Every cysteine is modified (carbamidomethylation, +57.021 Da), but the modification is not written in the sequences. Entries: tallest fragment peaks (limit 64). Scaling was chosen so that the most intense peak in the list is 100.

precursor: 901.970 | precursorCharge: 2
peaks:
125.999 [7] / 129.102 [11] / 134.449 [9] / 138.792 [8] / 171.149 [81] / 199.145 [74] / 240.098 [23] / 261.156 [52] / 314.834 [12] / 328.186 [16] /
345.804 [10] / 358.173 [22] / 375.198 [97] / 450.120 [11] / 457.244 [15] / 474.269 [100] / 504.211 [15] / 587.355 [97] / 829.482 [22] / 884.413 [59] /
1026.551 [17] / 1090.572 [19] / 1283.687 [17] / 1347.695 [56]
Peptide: VVEQGSLNM(+15.99)EIIVNNK
Conf.: very strong
Alternatives: none
Mods: oxidation on M9
Chemical formula: C76H131N21O27S
Calculated monoisotopic mass: 1801.9244 Da
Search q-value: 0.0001
Taxon: Trichoplusia ni
Residues the ladder does not order: G5-L7, N8-M9, E10-I11, N15-K16
Peak annotations: 474.269 (y4), 375.198 (y3), 587.355 (y5), 171.149 (a2), 199.145 (b2), 1347.695 (y12), 261.156 (y2), 829.482 (y7), 358.173 (y3-NH3), 1090.572 (y9), 328.186 (b3), 504.211 (internal LNM(+15.99)E), 457.244 (y4-NH3), 129.102 (y1-H2O)

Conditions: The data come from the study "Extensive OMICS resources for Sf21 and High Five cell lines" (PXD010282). Species listed for the study: Spodoptera frugiperda and Trichoplusia ni. Sample details: strain: High Five; material: cells; extract: tryptic peptides, high pH reversed-phase prefractionated; method: MaxQuant Andromeda peak list, HCD FTMS. Protein digestion was performed with trypsin. Processing: isotope clusters collapsed and converted to charge 1; other peaks left as measured.